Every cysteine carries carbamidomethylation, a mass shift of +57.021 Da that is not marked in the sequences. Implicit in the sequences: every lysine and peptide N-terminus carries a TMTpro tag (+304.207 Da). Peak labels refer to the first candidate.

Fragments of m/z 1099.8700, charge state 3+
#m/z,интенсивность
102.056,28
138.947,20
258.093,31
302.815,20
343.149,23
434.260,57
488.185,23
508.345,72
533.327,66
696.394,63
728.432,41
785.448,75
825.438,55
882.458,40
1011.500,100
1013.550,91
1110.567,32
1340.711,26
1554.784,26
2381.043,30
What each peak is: y2 at 508.345 | y4 at 728.432 | y5 at 785.448 | y7 at 1013.550 | b1 at 434.260 | b2 at 533.327 | b3 at 696.394 | b4 at 825.438 | b5 at 882.458 | b6 at 1011.500 | b7 at 1110.567 | b11 at 1554.784 | int. PC at 258.093 | int. TPCE at 488.185 | imm E at 102.056
Likeliest peptide: EVYEGEVTELTPCETENPMGGYGK
P(correct): 99%
Matched intensity: 87%
Bonds covered: 12 of 23
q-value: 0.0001
Precursor neutral mass: 3296.588 Da
Residues whose order the peaks leave open: T8-T11, P12-N17, P18-M19, G21-Y22, G23-K24

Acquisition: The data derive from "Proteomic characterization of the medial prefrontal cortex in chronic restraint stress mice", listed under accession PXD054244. The sample material stems from Mus musculus. The sample: material: medial prefrontal cortex. Protein cleavage by trypsin. The mass spectrometer was Orbitrap Fusion Lumos.